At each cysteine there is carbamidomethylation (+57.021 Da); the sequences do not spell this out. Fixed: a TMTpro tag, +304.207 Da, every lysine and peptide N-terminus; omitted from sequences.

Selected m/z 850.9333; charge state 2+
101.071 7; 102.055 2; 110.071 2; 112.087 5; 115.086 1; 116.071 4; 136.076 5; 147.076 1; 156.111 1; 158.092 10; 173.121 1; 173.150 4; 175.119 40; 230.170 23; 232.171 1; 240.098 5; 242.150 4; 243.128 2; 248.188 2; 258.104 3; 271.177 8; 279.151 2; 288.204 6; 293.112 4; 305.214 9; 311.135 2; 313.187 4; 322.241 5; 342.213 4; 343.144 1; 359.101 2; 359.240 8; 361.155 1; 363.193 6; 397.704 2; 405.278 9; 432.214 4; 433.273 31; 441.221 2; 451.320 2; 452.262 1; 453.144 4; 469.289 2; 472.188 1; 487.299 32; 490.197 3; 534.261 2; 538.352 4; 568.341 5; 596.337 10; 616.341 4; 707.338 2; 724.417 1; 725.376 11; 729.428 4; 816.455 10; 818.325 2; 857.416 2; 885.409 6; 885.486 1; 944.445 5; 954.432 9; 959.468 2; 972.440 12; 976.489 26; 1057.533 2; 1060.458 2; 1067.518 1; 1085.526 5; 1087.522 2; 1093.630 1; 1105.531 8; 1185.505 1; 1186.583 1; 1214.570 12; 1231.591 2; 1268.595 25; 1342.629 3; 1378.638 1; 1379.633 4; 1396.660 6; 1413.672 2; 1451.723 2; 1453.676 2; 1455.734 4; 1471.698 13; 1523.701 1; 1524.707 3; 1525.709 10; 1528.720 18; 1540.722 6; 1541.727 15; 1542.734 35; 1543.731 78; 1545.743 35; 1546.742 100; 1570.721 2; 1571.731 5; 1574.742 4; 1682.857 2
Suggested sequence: QYECSLEQALR
Chance of being right: 0.99
Close rivals: none
Modified residues: only the fixed ones
Chemical formula: C66[13C]7H118N18[15N]2O24S
Mass error: -0.2 ppm
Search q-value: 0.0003
Fragment annotation: 101.071 = Imm-Q; 102.055 = Imm-E; 112.087 = Imm-R-NH3; 136.076 = Imm-Y; 158.092 = y1-NH3; 175.119 = y1; 271.177 = y2-NH3; 288.204 = y2; 305.214 = whole tag; 313.187 = int(QAL); 342.213 = y3-NH3; 343.144 = int(CSL-H2O); 359.240 = y3; 361.155 = int(CSL); 405.278 = a1; 433.273 = b1; 453.144 = int(YEC); 469.289 = y4-H2O; 487.299 = y4; 490.197 = int(ECSL); 568.341 = a2; 596.337 = b2; 616.341 = y5; 725.376 = b3; 729.428 = y6; 816.455 = y7; 857.416 = a4; 885.409 = b4; 944.445 = a5; 954.432 = b5-H2O; 959.468 = y8-NH3; 972.440 = b5; 976.489 = y8; 1057.533 = a6; 1067.518 = b6-H2O; 1085.526 = b6; 1087.522 = y9-H2O; 1105.531 = y9; 1214.570 = b7; 1268.595 = y10; 1342.629 = b8; 1413.672 = b9

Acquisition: Source species: Homo sapiens. Sample details: strain: HepaRG. Proteins were proteolysed with trypsin.